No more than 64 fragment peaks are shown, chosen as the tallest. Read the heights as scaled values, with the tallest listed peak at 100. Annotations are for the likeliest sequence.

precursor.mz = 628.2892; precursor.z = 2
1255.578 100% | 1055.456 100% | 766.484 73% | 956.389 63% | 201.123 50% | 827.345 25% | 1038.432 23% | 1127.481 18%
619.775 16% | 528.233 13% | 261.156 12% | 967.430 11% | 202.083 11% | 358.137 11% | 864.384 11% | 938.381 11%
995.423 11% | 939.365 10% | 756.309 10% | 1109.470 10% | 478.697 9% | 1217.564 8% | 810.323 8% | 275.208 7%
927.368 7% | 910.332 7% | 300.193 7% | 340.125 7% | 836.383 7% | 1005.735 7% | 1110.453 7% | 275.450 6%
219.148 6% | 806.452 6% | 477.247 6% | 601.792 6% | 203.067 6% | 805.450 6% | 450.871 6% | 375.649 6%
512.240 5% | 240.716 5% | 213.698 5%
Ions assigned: none
Best match: none found
Observed mass: 1254.564 Da

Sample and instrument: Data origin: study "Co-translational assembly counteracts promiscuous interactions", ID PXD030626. Origin (species): Saccharomyces cerevisiae. Sample details: material: affinity pull-down eluate. The enzyme used for digestion was trypsin. The instrument in this experiment was Orbitrap Fusion Lumos. Where isotope peaks gave a fragment's charge, it was converted to its singly charged m/z.